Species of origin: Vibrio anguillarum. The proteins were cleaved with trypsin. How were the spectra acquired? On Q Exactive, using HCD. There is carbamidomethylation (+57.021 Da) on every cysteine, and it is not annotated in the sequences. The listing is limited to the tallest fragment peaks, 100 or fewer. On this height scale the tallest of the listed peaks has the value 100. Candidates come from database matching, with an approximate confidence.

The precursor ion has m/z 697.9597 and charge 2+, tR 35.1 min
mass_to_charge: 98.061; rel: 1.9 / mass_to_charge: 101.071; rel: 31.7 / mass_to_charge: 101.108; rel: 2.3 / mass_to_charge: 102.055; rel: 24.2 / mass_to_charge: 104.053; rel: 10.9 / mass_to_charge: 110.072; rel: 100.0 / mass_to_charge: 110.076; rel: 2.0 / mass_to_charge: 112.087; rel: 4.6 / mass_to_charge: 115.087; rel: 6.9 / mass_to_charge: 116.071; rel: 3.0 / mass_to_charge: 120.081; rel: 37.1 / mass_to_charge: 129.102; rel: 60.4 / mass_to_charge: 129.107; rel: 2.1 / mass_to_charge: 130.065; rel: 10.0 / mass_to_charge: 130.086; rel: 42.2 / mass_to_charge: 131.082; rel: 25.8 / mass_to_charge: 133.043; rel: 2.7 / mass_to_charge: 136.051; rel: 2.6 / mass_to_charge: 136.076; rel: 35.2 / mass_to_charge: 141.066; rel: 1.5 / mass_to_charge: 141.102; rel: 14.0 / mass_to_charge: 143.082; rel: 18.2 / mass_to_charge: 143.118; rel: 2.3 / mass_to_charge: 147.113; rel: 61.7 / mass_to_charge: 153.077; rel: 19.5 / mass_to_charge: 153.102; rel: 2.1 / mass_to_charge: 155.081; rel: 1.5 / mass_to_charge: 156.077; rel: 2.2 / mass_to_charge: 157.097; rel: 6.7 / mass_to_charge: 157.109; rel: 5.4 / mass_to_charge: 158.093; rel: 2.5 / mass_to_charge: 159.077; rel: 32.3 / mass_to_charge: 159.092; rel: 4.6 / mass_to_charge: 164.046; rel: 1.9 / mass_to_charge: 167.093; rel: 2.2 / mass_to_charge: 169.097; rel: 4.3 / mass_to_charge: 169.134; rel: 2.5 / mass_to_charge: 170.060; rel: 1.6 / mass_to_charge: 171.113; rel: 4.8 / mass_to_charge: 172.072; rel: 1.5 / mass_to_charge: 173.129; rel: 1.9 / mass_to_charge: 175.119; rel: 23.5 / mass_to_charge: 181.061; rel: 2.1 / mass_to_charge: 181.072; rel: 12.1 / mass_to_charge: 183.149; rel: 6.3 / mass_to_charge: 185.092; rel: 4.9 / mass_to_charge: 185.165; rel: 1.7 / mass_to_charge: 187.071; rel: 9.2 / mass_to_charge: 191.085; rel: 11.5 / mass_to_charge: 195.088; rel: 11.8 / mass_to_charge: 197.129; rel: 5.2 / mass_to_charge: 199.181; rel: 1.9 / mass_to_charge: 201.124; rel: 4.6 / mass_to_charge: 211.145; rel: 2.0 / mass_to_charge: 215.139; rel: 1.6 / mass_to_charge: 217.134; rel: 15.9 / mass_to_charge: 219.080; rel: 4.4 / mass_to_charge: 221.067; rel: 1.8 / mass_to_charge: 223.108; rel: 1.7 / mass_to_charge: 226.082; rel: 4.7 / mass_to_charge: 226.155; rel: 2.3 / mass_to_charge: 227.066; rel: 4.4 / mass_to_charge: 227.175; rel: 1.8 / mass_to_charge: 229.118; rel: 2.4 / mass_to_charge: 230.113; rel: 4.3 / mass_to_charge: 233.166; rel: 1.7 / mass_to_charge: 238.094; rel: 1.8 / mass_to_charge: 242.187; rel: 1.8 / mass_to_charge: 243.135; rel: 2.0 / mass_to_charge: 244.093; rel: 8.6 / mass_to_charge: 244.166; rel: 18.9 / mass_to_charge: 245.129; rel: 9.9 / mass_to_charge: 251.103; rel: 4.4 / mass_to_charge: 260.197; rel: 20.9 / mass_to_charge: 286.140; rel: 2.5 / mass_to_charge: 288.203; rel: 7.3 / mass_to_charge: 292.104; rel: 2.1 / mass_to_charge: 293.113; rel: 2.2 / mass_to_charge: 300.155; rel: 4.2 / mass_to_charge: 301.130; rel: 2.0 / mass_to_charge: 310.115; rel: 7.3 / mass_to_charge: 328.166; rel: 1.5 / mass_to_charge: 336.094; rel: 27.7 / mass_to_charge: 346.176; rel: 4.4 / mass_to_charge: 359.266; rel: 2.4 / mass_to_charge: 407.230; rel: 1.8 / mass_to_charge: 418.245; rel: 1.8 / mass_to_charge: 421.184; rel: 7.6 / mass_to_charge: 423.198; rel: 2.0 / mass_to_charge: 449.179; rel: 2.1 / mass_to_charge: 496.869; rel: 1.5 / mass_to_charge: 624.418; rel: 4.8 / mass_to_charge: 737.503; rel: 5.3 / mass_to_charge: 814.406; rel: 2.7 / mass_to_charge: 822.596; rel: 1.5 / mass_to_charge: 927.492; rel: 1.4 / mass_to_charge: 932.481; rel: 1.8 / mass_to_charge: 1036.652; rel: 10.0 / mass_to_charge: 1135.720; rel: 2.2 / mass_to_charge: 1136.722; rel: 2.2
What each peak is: y1 = 147.113, y2 = 260.197, y3 = 359.266, b6 = 624.418, b7 = 737.503, b10 = 1036.652, b11 = 1135.720, y1-H2O = 129.102, y1-NH3 = 130.086, y2-H2O = 242.187, K immonium = 101.108, E immonium = 102.055, R-NH3 immonium = 112.087, b11 M+1 = 1136.722
Match: RVVVGLLLGEVIK (probable)
Elemental formula: C65H119N17O16
Calculated mass: 1393.9021 Da
Mass error: +2.0 ppm
Matched intensity: 26%
Backbone bonds with an ion: 5 of 12
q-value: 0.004
Protein: Trigger factor (tig, A0A191W2Z4)
Species: Vibrio anguillarum
Residues the ladder does not order: R1-L6, L8-E10